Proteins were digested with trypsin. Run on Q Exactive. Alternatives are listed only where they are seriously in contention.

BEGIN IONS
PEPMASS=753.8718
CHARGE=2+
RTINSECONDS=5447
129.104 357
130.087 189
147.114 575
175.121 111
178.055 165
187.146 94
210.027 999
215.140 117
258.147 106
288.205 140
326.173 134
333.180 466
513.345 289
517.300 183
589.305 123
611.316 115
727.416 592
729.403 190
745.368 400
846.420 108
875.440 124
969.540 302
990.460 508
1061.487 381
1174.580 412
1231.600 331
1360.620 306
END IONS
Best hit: RVFEEVDDALGEK
Estimated probability: 0.90
Modifications: none; Formula: C65H103N17O24; Theoretical neutral mass: 1505.7362 Da; Observed mass: 1505.729 Da; Residues whose order the peaks leave open: R1-E5, V6-D7
Ion assignments: y1-H2O (129.104); y1-NH3 (130.087); y1 (147.114); y2-H2O (258.147); y3 (333.180); y5 (517.300); precursor-NH3(2+) (745.368); y8 (846.420); b7 (875.440); b8 (990.460); b9 (1061.487); b10 (1174.580); b11 (1231.600); b12 (1360.620)